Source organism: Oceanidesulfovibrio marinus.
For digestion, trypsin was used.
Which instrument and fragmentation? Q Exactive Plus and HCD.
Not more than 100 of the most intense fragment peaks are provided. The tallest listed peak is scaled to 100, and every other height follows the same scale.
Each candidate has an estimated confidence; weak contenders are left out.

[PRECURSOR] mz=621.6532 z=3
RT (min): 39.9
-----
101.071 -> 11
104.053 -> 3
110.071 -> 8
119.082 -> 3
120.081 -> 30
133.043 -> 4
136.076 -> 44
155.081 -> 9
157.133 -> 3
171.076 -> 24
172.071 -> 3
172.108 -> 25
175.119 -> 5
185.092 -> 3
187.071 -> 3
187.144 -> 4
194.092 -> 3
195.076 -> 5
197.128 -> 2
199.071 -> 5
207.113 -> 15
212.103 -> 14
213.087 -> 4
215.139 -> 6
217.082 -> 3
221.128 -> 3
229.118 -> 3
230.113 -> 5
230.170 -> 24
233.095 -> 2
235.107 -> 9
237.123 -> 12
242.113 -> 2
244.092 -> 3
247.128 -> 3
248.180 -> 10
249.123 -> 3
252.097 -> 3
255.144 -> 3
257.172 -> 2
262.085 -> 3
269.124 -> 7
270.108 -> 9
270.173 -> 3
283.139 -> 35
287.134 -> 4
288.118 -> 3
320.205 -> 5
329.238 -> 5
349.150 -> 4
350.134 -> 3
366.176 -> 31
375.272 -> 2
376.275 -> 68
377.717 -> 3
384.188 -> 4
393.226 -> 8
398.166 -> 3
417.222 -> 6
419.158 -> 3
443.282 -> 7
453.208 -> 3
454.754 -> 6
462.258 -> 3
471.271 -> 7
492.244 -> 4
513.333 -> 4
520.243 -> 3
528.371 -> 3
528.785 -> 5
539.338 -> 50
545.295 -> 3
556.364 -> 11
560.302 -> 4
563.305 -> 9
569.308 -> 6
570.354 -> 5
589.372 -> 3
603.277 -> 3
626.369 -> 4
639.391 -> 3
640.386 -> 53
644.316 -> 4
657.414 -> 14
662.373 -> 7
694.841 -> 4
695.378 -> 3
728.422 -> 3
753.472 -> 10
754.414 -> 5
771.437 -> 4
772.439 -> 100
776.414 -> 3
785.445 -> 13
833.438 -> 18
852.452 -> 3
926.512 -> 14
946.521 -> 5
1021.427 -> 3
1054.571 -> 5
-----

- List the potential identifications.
  YADGLTMADTAITYK(+229.16) (very high, 99%)

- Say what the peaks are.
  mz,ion
104.05,imm. M
136.08,imm. Y
207.11,a2
230.17,cleaved tag
235.11,b2
244.09,ADG internal
270.11,ADT-18 internal
270.17,y2(2+)
288.12,ADT internal
350.13,b3
376.28,y1
419.16,TMAD internal
492.24,a5
520.24,b5
539.34,y2
603.28,b6-18
640.39,y3
753.47,y4
1021.43,b10-18

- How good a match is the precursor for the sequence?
  The computed m/z is 621.6518; the error is therefore +2.3 ppm.

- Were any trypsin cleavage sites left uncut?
  No site was missed.

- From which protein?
  Glutamine synthetase (DQK91_03950, A0A6P1ZJN8), residues 202 to 216.